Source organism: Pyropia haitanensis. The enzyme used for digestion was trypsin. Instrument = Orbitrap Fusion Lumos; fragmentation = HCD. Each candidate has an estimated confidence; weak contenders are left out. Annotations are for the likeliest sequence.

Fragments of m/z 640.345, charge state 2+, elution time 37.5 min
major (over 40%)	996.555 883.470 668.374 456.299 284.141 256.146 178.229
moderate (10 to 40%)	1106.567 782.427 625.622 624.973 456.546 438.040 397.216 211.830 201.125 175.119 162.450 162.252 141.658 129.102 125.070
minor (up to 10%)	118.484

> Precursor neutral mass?
That works out to 1278.675 Da: (m/z − 1.00728) × 2.

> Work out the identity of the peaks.
175.119 -> y1, 456.299 -> y4, 668.374 -> y6, 782.427 -> y7, 883.470 -> y8, 996.555 -> y9, 284.141 -> b2, 397.216 -> b3, 256.146 -> a2

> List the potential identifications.
PWITNPDLPAR
Confidence in the match: 99%
Lower-ranked matches: none close

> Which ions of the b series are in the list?
b2 and b3.

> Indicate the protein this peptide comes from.
Uncharacterized protein (I4F81_004790, A0ACC3BWB0, Pyropia yezoensis), residues 323 to 333; it is shared, with other genes numbering 1.

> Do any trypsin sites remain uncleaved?
There are none.

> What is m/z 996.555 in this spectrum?
At m/z 996.555: y9, corresponding to the last 9 residues (ITNPDLPAR), charge 1+.